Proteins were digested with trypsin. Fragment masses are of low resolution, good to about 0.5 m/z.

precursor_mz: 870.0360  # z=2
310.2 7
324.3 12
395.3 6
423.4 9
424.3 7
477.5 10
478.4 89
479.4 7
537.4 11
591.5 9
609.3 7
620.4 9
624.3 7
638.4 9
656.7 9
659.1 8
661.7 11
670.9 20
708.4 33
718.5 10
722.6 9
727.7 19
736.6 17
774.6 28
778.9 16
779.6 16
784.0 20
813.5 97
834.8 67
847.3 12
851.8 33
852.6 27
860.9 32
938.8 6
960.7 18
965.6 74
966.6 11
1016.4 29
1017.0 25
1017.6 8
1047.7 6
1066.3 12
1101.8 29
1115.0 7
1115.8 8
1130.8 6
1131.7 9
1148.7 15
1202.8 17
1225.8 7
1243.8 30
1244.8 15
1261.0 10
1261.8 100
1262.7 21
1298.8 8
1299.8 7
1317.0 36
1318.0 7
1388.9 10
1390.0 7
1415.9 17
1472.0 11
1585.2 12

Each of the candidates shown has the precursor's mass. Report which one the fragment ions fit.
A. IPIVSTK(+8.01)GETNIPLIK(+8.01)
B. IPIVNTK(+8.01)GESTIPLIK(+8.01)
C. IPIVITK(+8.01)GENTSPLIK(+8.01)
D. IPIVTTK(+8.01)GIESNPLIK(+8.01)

Chosen: B (IPIVNTK(+8.01)GESTIPLIK(+8.01)).

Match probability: 0.99
Fragment ions: 324.3 [b3] | 395.3 [a4] | 423.4 [b4] | 478.4 [y4] | 479.4 [y4 isotope] | 537.4 [b5] | 591.5 [y5] | 620.4 [b6-18] | 638.4 [b6] | 659.1 [y12^2+] | 708.4 [y13^2+] | 736.6 [b14^2+] | 774.6 [b7] | 779.6 [y7] | 813.5 [y15^2+] | 860.9 [p-18^2+] | 960.7 [b9] | 965.6 [y9] | 966.6 [y9 isotope] | 1047.7 [b10] | 1101.8 [y10] | 1130.8 [b11-18] | 1131.7 [b11-17] | 1148.7 [b11] | 1202.8 [y11] | 1243.8 [b12-18] | 1261.8 [b12] | 1262.7 [b12 isotope] | 1298.8 [y12-18] | 1317.0 [y12] | 1318.0 [y12 isotope] | 1415.9 [y13] | 1472.0 [b14] | 1585.2 [b15]